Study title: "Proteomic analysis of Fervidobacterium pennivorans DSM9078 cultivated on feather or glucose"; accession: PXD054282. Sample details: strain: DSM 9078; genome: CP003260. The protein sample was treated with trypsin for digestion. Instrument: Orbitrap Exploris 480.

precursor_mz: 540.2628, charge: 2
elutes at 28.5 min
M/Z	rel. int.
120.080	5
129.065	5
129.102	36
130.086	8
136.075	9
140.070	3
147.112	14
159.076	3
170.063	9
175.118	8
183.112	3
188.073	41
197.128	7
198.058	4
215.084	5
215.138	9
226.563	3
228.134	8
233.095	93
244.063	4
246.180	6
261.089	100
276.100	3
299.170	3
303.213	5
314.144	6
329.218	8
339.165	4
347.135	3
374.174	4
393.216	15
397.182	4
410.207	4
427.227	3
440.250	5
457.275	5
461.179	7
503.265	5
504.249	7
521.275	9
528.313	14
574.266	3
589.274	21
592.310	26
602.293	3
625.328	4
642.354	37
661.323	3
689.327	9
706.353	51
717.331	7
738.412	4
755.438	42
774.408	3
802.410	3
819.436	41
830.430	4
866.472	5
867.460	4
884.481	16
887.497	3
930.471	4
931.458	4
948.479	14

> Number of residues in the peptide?
It has 9 residues.

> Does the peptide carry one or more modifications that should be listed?
Yes. Present: oxidation on M7.

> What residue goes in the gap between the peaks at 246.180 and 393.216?
That is a gap of 147.036, so it matches methionine (M) with oxidation (residue mass 147.035).

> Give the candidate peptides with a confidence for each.
MEINAQM[+15.9949]VK
Match probability: 0.99

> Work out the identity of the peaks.
129.102 (y1-H2O+), 130.086 (y1-NH3+), 147.112 (y1+), 228.134 (int. IN), 233.095 (a2+), 246.180 (y2+), 261.089 (b2+), 276.100 (int. QM[+15.9949]), 299.170 (int. INA), 314.144 (int. NAQ), 329.218 (y3-CH4SO+), 347.135 (int. AQM[+15.9949]), 374.174 (b3+), 393.216 (y3+), 427.227 (int. INAQ), 457.275 (y4-CH4SO+), 461.179 (int. NAQM[+15.9949]), 503.265 (y4-H2O+), 504.249 (y4-NH3+), 521.275 (y4+), 528.313 (y5-CH4SO+), 592.310 (y5+), 642.354 (y6-CH4SO+), 689.327 (y6-NH3+), 706.353 (y6+), 755.438 (y7-CH4SO+), 802.410 (y7-NH3+), 819.436 (y7+), 884.481 (y8-CH4SO+), 930.471 (y8-H2O+), 931.458 (y8-NH3+), 948.479 (y8+)

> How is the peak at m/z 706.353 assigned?
mz=706.353; ion=y6+; description=the last 6 residues (NAQMVK), charge 1+

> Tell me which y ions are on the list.
y1, y2, y3, y4, y5, y6, y7 and y8.

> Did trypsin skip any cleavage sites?
No.